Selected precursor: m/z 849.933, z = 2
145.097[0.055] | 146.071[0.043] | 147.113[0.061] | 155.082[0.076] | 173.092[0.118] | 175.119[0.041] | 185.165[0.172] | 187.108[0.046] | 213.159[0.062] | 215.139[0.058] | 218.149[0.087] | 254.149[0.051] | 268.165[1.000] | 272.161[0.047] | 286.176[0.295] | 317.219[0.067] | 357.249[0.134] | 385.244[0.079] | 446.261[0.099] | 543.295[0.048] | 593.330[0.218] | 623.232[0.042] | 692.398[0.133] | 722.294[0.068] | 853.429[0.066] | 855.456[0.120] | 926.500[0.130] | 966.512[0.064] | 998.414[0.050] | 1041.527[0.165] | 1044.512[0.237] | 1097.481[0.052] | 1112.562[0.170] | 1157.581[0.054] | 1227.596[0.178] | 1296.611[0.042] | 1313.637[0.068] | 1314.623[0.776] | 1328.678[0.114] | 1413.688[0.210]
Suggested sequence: ATLVSDAN[+0.9840]AYVFEVAK (0.99)
Mods: deamidation on N8
Chemical formula: C77H119N17O26
Calculated mass: 1697.8512 Da
Explained intensity: 81%
Bond coverage: 14 of 15
Protein match: Large ribosomal subunit protein uL23 (rplW, A1B029)
Position in protein: 20-35
Organism: Paracoccus denitrificans
Observed mass: 1697.851 Da
Order not fixed by the main ion series: A1-T2
Peak assignments: 147.11 = y1, 218.15 = y2, 317.22 = y3, 446.26 = y4, 593.33 = y5, 692.40 = y6, 855.46 = y7, 926.50 = y8, 1041.53 = y9, 1112.56 = y10, 1227.60 = y11, 1314.62 = y12, 1413.69 = y13, 173.09 = b2, 286.18 = b3, 385.24 = b4, 1296.61 = y12-H2O, 155.08 = b2-H2O, 268.17 = b3-H2O, 145.10 = a2, 357.25 = a4, 185.17 = internal-LV-CO, 187.11 = internal-VS, 213.16 = internal-LV, 215.14 = internal-TL

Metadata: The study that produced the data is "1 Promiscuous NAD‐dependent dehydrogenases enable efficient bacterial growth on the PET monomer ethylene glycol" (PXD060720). Source species: Paracoccus denitrificans SD1. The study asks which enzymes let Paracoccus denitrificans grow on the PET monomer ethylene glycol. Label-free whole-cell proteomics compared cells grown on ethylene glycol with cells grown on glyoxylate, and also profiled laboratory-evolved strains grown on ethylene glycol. Conditions of this sample: material: cells. Proteins were proteolysed with trypsin. The fragmentation method was HCD, and the measurements were made on Orbitrap Exploris 480.